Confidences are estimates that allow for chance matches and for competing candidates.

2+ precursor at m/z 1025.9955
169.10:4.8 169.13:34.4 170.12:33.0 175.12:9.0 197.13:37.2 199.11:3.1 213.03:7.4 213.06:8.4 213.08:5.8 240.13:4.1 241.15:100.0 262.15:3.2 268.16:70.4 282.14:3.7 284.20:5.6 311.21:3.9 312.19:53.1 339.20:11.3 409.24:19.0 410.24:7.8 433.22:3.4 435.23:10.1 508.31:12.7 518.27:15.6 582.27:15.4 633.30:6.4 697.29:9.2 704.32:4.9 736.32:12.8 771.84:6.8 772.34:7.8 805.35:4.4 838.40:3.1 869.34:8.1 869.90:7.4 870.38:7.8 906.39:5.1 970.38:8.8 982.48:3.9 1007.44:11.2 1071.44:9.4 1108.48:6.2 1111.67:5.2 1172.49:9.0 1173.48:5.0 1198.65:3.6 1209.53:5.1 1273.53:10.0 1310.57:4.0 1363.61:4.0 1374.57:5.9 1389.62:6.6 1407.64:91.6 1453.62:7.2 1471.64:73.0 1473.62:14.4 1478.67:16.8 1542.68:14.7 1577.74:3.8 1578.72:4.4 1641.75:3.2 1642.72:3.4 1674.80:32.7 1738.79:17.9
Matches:
* AVAAPVAPTTTTTGDDM(ox)PYR 99%
Modifications: oxidation on M17 | Chemical formula: C87H139N23O32S | Intensity explained: 57% | Source protein: Flavodoxin-like domain-containing protein (CHLRE_16g691800v5, A0A2K3CSH6) | Position in protein: 39-58 | Observed mass: 2049.976 Da
Fragment assignments:
y1: 175.12
AAP internal: 240.13
APV internal: 268.16
VAAP internal: 339.20
b5: 410.24
y3: 435.23
y4-CH4SO: 518.27
y4: 582.27
y5-CH4SO: 633.30
y5: 697.29
y13-CH4SO++: 704.32
y13++: 736.32
y14++: 771.84
y14++ iso1: 772.34
y7-CH4SO: 805.35
y7: 869.34
y16++: 869.90
y8-CH4SO: 906.39
y8: 970.38
y9-CH4SO: 1007.44
y9: 1071.44
y10: 1172.49
y11-CH4SO: 1209.53
y11: 1273.53
y12: 1374.57
y13-CH4SO: 1407.64
y13-H2O: 1453.62
y13: 1471.64
y14-CH4SO: 1478.67
y14: 1542.68
y15-CH4SO: 1577.74
y15: 1641.75
y16-CH4SO: 1674.80
y16: 1738.79

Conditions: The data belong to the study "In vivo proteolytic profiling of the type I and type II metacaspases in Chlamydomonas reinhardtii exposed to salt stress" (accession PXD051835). Biological source: Chlamydomonas reinhardtii. The study maps in vivo protease substrates of the two metacaspases (type I and type II) of the green alga Chlamydomonas reinhardtii under standard conditions and salt stress. Wild type and each metacaspase mutant were differentially labelled at protein N-termini, mixed 1:1, and N-terminal peptides enriched, giving four mixed samples (two mutants by two conditions). Sample conditions: material: cells; extract: N-terminal peptides enriched by strong cation exchange; mix: wild type (light label) and metacaspase mutant (heavy label). The enzyme used for digestion was trypsin. Acquired on Q Exactive HF with HCD.